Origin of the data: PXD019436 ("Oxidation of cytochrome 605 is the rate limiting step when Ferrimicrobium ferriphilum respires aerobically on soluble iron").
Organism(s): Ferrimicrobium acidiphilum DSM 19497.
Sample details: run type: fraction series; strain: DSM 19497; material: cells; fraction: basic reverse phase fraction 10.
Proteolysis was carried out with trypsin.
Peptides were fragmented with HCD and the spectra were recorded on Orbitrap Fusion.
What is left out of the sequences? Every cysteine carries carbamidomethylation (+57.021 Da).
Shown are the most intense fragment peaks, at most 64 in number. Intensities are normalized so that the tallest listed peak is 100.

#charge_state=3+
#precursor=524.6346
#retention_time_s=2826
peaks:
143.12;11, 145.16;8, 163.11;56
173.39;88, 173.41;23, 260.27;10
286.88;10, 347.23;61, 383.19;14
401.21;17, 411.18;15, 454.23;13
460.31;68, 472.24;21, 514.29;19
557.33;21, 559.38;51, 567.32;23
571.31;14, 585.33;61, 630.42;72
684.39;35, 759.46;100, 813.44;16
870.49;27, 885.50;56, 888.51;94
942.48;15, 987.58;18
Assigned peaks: 347.23 (y3); 460.31 (y4); 559.38 (y5); 630.42 (y6); 759.46 (y7); 888.51 (y8); 987.58 (y9); 401.21 (b4); 514.29 (b5); 585.33 (b6); 684.39 (b7); 813.44 (b8); 942.48 (b9); 870.49 (y8-H2O); 383.19 (b4-H2O); 567.32 (b6-H2O); 557.33 (a6)
Best candidate: TGIELAVEEAVLSLK [0.99]
Formula: C70H122N16O24
Precursor error: +0.1 ppm
Explained intensity: 69%
From protein: Chaperonin GroEL (groL2, A0A0D8FWT3)
Protein positions: 117-131
Protein's organism: Ferrimicrobium acidiphilum
Residues the ladder does not order: T1-E4, S13-K15